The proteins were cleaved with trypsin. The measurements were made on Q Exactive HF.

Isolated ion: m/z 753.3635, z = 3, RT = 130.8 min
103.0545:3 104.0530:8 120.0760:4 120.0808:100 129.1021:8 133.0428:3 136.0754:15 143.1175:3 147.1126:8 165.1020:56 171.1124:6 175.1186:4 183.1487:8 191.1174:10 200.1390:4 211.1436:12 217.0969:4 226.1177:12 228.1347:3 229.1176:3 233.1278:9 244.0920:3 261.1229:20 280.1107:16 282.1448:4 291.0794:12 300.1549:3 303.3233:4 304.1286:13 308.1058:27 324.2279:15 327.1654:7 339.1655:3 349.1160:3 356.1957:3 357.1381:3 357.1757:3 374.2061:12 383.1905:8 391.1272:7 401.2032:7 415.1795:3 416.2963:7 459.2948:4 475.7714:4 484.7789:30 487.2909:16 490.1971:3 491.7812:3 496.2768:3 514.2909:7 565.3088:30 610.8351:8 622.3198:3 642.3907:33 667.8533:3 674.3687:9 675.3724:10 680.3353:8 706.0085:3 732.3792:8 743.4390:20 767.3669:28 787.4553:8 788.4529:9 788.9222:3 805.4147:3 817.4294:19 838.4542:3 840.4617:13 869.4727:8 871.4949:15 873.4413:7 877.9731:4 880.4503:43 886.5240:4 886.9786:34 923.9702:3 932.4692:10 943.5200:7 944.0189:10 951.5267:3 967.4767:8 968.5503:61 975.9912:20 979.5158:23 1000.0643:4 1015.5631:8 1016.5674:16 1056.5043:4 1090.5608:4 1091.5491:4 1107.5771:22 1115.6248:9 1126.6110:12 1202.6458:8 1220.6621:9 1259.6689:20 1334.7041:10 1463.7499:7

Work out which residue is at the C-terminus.
K, lysine.

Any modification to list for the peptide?
Yes, namely carbamidomethylation on C2.

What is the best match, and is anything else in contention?
FC[Carbamidomethyl]STEGIENLQVLSDFRDK - firm

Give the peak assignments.
imm F (120.0808); y7 (880.4503); y4 (565.3088); y6 (767.3669); b2 (308.1058); y8 (979.5158); y9 (1107.5771); y17^2 (975.9912); y14^2 (817.4294); a2 (280.1107); y11 (1334.7041); y16^2 (932.4692); y10 (1220.6621); y1-18 (129.1021); y5 (680.3353); y12^2 (732.3792); y1 (147.1126); y10-18 (1202.6458); y10^2 (610.8351); y17-17^2 (967.4767); y12 (1463.7499); internal TEGI (401.2032); y15-17^2 (873.4413); y9-17 (1090.5608); internal EGI-18 (282.1448); internal IEN-18 (339.1655); y13^2 (788.9222); internal EGI (300.1549); y11^2 (667.8533); internal C[Carbamidomethyl]ST (349.1160); internal IEN (357.1757); y16-17^2 (923.9702); imm C(cam) (133.0428)
Looks chimeric with: YPILPTTTIGSFPQTPELRK [z=3] - b2 (261.1229); b3 (374.2061); y3 (416.2963); b4 (487.2909); y5 (642.3907); y6 (743.4390); y7 (871.4949); y8 (968.5503); y9 (1115.6248); y11 (1259.6689)